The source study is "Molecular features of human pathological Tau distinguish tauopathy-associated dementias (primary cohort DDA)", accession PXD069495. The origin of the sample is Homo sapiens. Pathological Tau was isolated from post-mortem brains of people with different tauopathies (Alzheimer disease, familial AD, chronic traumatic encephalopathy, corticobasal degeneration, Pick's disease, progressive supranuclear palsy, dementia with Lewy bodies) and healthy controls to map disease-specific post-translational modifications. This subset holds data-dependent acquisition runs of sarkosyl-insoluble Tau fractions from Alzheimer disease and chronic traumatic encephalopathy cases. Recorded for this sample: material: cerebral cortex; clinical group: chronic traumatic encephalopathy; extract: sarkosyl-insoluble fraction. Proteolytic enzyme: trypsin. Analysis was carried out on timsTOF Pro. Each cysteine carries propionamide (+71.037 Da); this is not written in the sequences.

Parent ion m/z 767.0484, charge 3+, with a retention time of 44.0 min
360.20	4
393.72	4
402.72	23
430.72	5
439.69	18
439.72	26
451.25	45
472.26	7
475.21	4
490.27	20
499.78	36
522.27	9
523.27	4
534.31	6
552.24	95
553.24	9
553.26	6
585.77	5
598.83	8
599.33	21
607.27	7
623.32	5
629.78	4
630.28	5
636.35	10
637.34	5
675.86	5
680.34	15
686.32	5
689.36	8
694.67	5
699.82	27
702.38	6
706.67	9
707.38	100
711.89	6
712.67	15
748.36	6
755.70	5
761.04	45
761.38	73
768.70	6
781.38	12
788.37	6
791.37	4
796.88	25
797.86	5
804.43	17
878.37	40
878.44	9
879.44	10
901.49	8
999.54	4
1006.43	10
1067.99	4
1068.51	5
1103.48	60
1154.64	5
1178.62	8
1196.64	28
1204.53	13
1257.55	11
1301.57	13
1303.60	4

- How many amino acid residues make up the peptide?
  22 residues long.

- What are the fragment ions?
  607.27	y(5)
878.37	y(7) +PC
439.69	y(7)++
475.21	y(8)++ +A
1006.43	y(9) +G
1103.48	y(10) +P
552.24	y(10)++
1204.53	y(11) +T
1301.57	y(12) +P
699.82	y(13)++ +P
748.36	y(14)++ +P
796.88	y(15)++ +P
523.27	b(5)
636.35	b(6) +L
707.38	b(7) +A
804.43	b(8) +P
402.72	b(8)++
901.49	b(9) +P
451.25	b(9)++
499.78	b(10)++ +P
1196.64	b(12) +PT
598.83	b(12)++
675.86	b(14)++ +PG
788.37	y(15)-NH3++
393.72	b(8)-H2O++
1178.62	b(12)-H2O
702.38	b(15)-H2O++
761.04	p-H2O+++
761.38	p-NH3+++
490.27	int PPPPT

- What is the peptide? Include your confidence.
  #1 SGLQHLAPPPPTPGAPCSESER, probability 0.99

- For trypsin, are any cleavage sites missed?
  Zero.

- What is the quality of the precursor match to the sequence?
  theoretical_mz=767.0427; error=+7.4 ppm.